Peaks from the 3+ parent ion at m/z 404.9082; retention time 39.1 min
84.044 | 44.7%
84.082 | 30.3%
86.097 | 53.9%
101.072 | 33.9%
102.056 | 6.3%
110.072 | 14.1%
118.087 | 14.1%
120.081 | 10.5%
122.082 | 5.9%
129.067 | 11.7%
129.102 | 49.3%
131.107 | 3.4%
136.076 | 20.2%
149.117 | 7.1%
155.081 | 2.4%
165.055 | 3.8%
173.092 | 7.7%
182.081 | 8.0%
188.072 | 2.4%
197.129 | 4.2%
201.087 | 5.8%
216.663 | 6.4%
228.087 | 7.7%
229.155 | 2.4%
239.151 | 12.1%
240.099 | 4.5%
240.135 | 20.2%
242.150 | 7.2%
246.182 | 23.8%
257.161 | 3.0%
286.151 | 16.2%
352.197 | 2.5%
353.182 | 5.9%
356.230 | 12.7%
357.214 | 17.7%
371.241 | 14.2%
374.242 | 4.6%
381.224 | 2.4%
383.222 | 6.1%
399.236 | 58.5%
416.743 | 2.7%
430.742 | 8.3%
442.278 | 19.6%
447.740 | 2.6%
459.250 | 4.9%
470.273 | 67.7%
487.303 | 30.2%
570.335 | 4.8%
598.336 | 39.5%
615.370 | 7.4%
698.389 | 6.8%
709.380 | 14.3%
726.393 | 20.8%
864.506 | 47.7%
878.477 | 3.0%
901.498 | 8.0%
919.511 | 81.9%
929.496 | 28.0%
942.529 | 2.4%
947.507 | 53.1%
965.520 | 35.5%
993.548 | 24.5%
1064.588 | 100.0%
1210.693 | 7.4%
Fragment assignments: [(118.087, "y1 +V"), (246.182, "y2 +K"), (374.242, "y3 +Q"), (286.151, "b2 +RE"), (399.236, "b3 +L"), (470.273, "b4 +A"), (598.336, "b5 +Q"), (726.393, "b6 +Q"), (229.155, "y2-NH3"), (356.230, "y3-H2O"), (357.214, "y3-NH3"), (381.224, "b3-H2O"), (371.241, "a3"), (442.278, "a4"), (570.335, "a5"), (84.044, "Imm-E-H2O"), (84.082, "Imm-K-NH3"), (86.097, "Imm-L/I"), (101.072, "Imm-Q"), (102.056, "Imm-E")]
Candidate: RELAQQIQKV
Posterior probability: 99%
Molecular formula: C52H93N17O16; Calculated mass: 1211.6986 Da; Error: +3.4 ppm; Explained intensity: 41%; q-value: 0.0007; Order not fixed by the main ion series: R1-E2

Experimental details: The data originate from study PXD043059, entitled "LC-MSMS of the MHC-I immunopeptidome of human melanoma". The sample material stems from Homo sapiens. No protease digestion was performed before the peptides were measured. Instrument = orbitrap.